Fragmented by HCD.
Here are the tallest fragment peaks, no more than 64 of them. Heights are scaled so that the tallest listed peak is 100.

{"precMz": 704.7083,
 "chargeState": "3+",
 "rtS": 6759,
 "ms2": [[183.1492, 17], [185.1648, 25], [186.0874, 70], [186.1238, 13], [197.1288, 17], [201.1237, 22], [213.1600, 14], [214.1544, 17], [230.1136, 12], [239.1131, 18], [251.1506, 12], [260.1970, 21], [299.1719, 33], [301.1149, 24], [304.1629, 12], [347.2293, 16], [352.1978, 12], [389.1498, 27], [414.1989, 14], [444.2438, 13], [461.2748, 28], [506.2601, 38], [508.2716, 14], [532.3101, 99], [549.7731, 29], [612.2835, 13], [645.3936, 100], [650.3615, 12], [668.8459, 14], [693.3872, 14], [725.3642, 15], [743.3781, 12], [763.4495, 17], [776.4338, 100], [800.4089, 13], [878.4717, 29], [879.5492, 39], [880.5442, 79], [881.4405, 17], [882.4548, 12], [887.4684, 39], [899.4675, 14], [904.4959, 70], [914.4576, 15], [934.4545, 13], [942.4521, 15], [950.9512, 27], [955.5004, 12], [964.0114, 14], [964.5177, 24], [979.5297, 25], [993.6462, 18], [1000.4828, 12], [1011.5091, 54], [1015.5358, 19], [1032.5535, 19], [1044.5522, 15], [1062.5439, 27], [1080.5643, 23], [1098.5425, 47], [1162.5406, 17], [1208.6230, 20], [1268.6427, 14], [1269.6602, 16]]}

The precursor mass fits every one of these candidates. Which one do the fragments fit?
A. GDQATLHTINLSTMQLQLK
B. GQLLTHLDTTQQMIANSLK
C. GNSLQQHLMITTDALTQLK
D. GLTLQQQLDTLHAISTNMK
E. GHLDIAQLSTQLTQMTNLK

It is B, GQLLTHLDTTQQMIANSLK. Matched b and y ions by option: 2 for A, 19 for B, 1 for C, 1 for D and 2 for E.

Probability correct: 0.99
Assigned peaks:
- 776.4338: y7
- 645.3936: y6
- 532.3101: y5
- 186.0874: b2
- 904.4959: y8
- 887.4684: y8-NH3
- 299.1719: b3
- 878.4717: b8
- 461.2748: y4
- 1062.5439: b10-H2O
- 979.5297: b9
- 964.5177: y17^2+ M+1
- 1080.5643: b10
- 201.1237: int(SL)
- 260.1970: y2
- 1208.6230: b11
- 1032.5535: y9
- 1015.5358: y9-NH3
- 239.1131: int(TH)
- 763.4495: b7
- 347.2293: y3
- 725.3642: b13-H2O^2+
- 964.0114: y17^2+
- 508.2716: y9-NH3^2+
- 668.8459: b12^2+
- 800.4089: y14^2+
- 444.2438: y4-NH3
- 650.3615: b6
- 230.1136: int(TQ)
- 352.1978: int(LTH)
- 955.5004: y17-NH3^2+
- 251.1506: int(HL)